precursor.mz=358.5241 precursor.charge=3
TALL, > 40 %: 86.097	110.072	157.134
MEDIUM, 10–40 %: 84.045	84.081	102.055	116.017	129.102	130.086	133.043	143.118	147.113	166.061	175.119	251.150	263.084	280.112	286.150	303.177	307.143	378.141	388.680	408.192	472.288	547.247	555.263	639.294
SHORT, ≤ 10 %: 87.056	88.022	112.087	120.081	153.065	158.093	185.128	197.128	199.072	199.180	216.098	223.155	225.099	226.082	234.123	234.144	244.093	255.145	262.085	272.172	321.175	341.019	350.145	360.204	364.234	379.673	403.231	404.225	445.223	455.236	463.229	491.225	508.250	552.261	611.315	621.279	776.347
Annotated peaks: Imm-K-NH3 (84.081), Imm-L/I (86.097), Imm-H (110.072), y1-H2O (129.102), y1-NH3 (130.086), y1 (147.113), a2 (157.134), b2 (185.128), y2 (234.144), y3 (321.175), internal LLH (364.234), y8-H2O++ (379.673), y8++ (388.680), y9++ (445.223), y6 (552.261), y7-H2O (621.279), y7 (639.294), y8 (776.347)
Proposed peptides:
1. ALLHSGSSSSK: 99%
Modifications: none | Elemental formula: C44H76N14O17 | Calculated mass: 1072.5513 Da | Explained intensity: 46% | Source protein: Centrosomal protein of 170 kDa (Cep170, Q6A065) | Residues: 711-721 | Measured neutral mass: 1072.550 Da | Residues the ladder does not order: A1-L2, G6-S8

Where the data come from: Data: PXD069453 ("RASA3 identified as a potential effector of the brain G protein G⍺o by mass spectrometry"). Derived from Mus musculus. Conditions of this sample: material: whole brain lysate immunoprecipitate; treatment: control IgG IP; extract: gel plug in-gel tryptic digest. Peptides were produced with trypsin as the protease. The instrument used was Q Exactive Plus.